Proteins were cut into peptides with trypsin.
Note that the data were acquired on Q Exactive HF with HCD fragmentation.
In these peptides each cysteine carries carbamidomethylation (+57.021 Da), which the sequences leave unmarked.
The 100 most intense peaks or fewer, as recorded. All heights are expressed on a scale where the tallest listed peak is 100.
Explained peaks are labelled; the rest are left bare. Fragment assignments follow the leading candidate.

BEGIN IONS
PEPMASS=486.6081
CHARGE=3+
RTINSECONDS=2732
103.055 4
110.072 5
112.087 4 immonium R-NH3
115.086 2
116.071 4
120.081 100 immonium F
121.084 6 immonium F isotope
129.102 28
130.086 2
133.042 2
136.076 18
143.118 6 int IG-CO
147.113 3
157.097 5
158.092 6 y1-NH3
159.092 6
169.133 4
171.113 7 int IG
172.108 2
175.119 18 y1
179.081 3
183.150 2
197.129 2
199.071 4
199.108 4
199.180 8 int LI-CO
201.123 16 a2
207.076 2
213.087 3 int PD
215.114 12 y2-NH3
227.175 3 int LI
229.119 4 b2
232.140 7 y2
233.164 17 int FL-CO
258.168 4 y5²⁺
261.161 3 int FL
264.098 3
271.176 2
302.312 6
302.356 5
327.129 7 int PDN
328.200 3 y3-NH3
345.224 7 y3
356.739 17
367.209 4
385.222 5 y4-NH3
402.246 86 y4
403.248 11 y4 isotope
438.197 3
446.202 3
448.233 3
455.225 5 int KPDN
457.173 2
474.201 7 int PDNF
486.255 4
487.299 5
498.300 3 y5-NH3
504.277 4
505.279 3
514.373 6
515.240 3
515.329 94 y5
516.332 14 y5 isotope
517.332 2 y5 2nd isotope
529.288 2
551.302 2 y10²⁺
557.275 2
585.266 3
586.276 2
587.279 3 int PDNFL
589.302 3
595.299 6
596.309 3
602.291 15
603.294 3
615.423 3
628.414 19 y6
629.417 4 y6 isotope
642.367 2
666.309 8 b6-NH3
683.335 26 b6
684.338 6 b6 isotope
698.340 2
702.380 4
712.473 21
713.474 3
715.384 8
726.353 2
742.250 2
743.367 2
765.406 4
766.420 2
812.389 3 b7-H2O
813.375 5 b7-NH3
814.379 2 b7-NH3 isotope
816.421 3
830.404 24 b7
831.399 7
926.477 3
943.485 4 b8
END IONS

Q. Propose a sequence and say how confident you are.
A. DIKPDNFLIGLGR [0.99]

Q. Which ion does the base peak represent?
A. It is immonium F at m/z 120.081: the immonium ion of phenylalanine.